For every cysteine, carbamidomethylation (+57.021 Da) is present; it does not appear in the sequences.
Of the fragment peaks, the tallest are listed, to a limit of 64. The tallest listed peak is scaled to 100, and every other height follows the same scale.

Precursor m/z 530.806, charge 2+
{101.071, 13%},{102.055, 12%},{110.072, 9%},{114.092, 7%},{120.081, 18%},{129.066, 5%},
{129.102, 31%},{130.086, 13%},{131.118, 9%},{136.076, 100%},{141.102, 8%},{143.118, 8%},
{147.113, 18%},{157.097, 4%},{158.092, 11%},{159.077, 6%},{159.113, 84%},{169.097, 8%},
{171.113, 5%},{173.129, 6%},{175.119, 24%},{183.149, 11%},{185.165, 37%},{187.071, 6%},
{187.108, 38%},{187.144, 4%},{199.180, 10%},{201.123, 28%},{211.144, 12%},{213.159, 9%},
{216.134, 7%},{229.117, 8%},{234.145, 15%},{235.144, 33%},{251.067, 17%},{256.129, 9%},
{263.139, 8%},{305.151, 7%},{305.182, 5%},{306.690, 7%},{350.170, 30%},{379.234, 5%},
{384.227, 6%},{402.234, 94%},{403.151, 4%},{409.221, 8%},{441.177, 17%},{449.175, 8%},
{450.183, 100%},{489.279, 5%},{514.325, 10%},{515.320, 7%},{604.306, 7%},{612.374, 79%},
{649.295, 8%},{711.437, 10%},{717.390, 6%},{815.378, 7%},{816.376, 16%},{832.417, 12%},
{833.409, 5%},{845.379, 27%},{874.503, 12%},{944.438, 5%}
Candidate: SVYVPLPASK
Estimated confidence: 0.99
Formula: C50H81N11O14
Monoisotopic mass: 1059.5964 Da
Matched intensity: 56%
Backbone bonds with an ion: 8 of 9
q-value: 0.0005
Protein: Aldehyde dehydrogenase domain-containing protein (D9Q98_006251, A0A9D4TXA8)
Protein positions: 498-507
Precursor neutral mass: 1059.597 Da
Stretches of unproven order: S1-V2
Peaks accounted for:
{101.071, 13%} (?),{102.055, 12%} (?),{110.072, 9%} (?),{114.092, 7%} (?),{120.081, 18%} (?),{129.066, 5%} (?),
{129.102, 31%} (y1-H2O),{130.086, 13%} (y1-NH3),{131.118, 9%} (?),{136.076, 100%} (Imm-Y),{141.102, 8%} (?),{143.118, 8%} (?),
{147.113, 18%} (y1),{157.097, 4%} (?),{158.092, 11%} (?),{159.077, 6%} (internal AS),{159.113, 84%} (a2),{169.097, 8%} (b2-H2O),
{171.113, 5%} (?),{173.129, 6%} (?),{175.119, 24%} (?),{183.149, 11%} (internal PL-CO),{185.165, 37%} (?),{187.071, 6%} (?),
{187.108, 38%} (b2),{187.144, 4%} (?),{199.180, 10%} (?),{201.123, 28%} (?),{211.144, 12%} (internal PL),{213.159, 9%} (?),
{216.134, 7%} (y2-H2O),{229.117, 8%} (?),{234.145, 15%} (y2),{235.144, 33%} (internal VY-CO),{251.067, 17%} (?),{256.129, 9%} (internal PAS),
{263.139, 8%} (internal VY),{305.151, 7%} (?),{305.182, 5%} (y3),{306.690, 7%} (y6 2+),{350.170, 30%} (b3),{379.234, 5%} (internal PLPA),
{384.227, 6%} (y4-H2O),{402.234, 94%} (y4),{403.151, 4%} (?),{409.221, 8%} (?),{441.177, 17%} (?),{449.175, 8%} (?),
{450.183, 100%} (?),{489.279, 5%} (?),{514.325, 10%} (?),{515.320, 7%} (y5),{604.306, 7%} (?),{612.374, 79%} (y6),
{649.295, 8%} (?),{711.437, 10%} (y7),{717.390, 6%} (?),{815.378, 7%} (?),{816.376, 16%} (?),{832.417, 12%} (?),
{833.409, 5%} (?),{845.379, 27%} (?),{874.503, 12%} (y8),{944.438, 5%} (?)

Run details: The sample analysed here came from Chlorella vulgaris. The sample: material: whole cells; treatment: spark discharge; extract: pellet; time: directly processed. The protein sample was treated with trypsin for digestion. Precursors were fragmented using HCD; instrument: Q Exactive.